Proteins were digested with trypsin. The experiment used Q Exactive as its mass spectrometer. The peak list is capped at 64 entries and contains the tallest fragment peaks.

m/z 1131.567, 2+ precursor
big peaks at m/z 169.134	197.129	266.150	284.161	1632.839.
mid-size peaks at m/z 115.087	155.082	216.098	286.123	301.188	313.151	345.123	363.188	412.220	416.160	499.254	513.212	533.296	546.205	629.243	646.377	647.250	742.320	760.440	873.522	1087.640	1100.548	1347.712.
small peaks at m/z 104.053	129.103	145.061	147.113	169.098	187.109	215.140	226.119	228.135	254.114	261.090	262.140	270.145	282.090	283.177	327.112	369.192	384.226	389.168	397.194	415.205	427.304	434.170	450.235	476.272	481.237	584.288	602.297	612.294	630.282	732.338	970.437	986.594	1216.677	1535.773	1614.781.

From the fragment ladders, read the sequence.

Charge 2+ and m/z 1131.567 put the neutral mass of the precursor at 2261.119 Da.

y ladder as read from the C-terminus, with water plus a proton (19.018) as the base:
y1 147.113: +128.095 = K
y2 262.140: +115.027 = D
y3 363.188: +101.048 = T
y4 476.272: +113.084 = L/I
y5 533.296: +57.024 = G
y6 646.377: +113.081 = L/I
y ion 986.594: +340.217 = a stretch of undetermined residues
y ion 1087.640: +101.046 = T
y ion 1216.677: +129.037 = E
y ion 1347.712: +131.035 = M
y ion 1535.773: +188.061 = possibly G + M, or S + T
y ion 1632.839: +97.066 = P
Subtracting the last y ion from MH+: 629.29 = a stretch of undetermined residues

We read the b series from the N-terminus, starting from a proton (1.007):
b2 145.061: +144.054 = possibly G + S
b3 216.098: +71.037 = A
b4 313.151: +97.053 = P
b5 412.220: +99.069 = V
b6 499.254: +87.034 = S

The complement of y 1632.839 lies 131.04 from b 499.254: M

Partial sequence: {144.054}APVSMP{188.061}MET{340.217}LGLTDK. Leu and Ile weigh the same, so both are written L.

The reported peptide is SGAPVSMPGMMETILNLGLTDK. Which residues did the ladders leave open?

SG accounts for the 144.054 gap (calc. 144.053).
GM accounts for the 188.061 gap (calc. 188.062).
ILN accounts for the 340.217 gap (calc. 340.211).
The whole peptide comes to 2261.111 Da, against 2261.119 measured.

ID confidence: 99%
Identified fragments:
m/z 1632.839: y15
m/z 284.161: int. PVS
m/z 266.150: int. PVS-H2O
m/z 533.296: y5
m/z 546.205: int. PGMME
m/z 286.123: int. MPG
m/z 646.377: y6
m/z 363.188: y3
m/z 313.151: b4
m/z 647.250: int. PGMMET
m/z 1087.640: y10
m/z 499.254: b6
m/z 216.098: b3
m/z 1347.712: y12
m/z 412.220: b5
m/z 384.226: a5
m/z 104.053: imm M
m/z 481.237: b6-H2O
m/z 262.140: y2
m/z 986.594: y9
m/z 147.113: y1
m/z 145.061: b2
m/z 129.103: y1-H2O
m/z 415.205: int. PVSM
m/z 1216.677: y11
m/z 476.272: y4
m/z 1535.773: y14
m/z 226.119: int. GAP